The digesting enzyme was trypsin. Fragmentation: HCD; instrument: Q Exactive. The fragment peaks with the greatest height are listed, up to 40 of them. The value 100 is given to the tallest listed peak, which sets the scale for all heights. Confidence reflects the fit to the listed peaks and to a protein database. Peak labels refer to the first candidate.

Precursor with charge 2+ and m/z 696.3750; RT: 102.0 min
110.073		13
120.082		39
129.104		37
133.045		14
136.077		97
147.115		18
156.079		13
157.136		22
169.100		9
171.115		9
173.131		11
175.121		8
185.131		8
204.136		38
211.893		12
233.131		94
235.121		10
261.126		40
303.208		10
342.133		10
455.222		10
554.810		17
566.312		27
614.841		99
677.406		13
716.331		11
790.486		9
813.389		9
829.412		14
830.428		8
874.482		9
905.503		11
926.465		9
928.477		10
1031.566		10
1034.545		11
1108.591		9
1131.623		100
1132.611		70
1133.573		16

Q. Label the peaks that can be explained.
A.
147.115,y1 +K
204.136,y2 +G
303.208,y3 +V
677.406,y6 +FNL
790.486,y7 +I
905.503,y8 +D
1034.545,y9 +E
1131.623,y10 +P
566.312,y10++
614.841,y11++ +P
261.126,b2 +YP
129.104,y1-H2O
233.131,a2
342.133,int. PED
716.331,int. PEDIFN
120.082,immonium F
136.077,immonium Y

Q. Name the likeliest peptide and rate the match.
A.
1. YPPEDIFNLVGK (very strong)

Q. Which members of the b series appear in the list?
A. b2.

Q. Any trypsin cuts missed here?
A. No site was missed.